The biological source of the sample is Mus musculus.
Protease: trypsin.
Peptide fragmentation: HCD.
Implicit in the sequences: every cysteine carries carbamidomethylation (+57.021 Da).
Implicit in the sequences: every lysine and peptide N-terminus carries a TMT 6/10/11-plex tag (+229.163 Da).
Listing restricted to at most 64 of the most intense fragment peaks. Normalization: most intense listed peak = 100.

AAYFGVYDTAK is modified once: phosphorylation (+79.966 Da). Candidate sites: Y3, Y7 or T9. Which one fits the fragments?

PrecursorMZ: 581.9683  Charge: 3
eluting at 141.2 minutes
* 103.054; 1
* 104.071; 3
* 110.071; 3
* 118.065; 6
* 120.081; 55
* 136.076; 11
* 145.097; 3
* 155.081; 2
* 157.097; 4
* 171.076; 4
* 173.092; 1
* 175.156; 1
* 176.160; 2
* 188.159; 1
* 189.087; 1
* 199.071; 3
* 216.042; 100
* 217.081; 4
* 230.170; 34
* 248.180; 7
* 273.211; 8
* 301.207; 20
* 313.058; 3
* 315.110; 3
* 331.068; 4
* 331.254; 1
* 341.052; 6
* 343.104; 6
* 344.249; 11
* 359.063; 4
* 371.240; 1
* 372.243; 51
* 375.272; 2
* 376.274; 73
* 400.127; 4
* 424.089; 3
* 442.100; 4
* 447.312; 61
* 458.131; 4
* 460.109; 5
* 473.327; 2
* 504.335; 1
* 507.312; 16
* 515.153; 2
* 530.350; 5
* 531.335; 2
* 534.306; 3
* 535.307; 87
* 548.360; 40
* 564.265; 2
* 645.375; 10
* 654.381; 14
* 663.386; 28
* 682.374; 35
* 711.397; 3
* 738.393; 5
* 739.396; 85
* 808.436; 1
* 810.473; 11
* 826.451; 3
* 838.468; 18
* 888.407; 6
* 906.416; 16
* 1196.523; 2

Localization to Y7 is in line with y3 at 548.360, y4 at 663.386 and b8 at 1196.523; localization to T9 is not. b3 at 535.307, b4 at 682.374 and b5 at 739.396 can be explained by Y7 but not by Y3. The modified residue is Y7: AAYFGVY(ph)DTAK.

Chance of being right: 0.99
Interpreted peaks: 216.042 = imm Y(ph) | 535.307 = b3 | 739.396 = b5 | 376.274 = y1 | 447.312 = y2 | 120.081 = imm F | 372.243 = b2 | 548.360 = y3 | 682.374 = b4 | 230.170 = whole tag | 663.386 = y4 | 301.207 = b1 | 838.468 = b6 | 507.312 = a3 | 906.416 = y5 | 654.381 = a4 | 136.076 = imm Y | 810.473 = a6 | 344.249 = a2 | 645.375 = y4-H2O | 273.211 = a1 | 888.407 = y5-H2O | 343.104 = int VY(ph) | 460.109 = int Y(ph)DT | 530.350 = y3-H2O | 400.127 = int GVY(ph) | 331.068 = int Y(ph)D-CO | 217.081 = int DT | 157.097 = int GV | 442.100 = int Y(ph)DT-H2O | 458.131 = int VY(ph)D | 359.063 = int Y(ph)D | 711.397 = a5 | 315.110 = int VY(ph)-CO | 145.097 = int TA-CO | 199.071 = int DT-H2O | 155.081 = int TA-H2O | 1196.523 = b8 | 515.153 = int GVY(ph)D | 531.335 = y3-NH3 | 189.087 = int DT-CO | 173.092 = int TA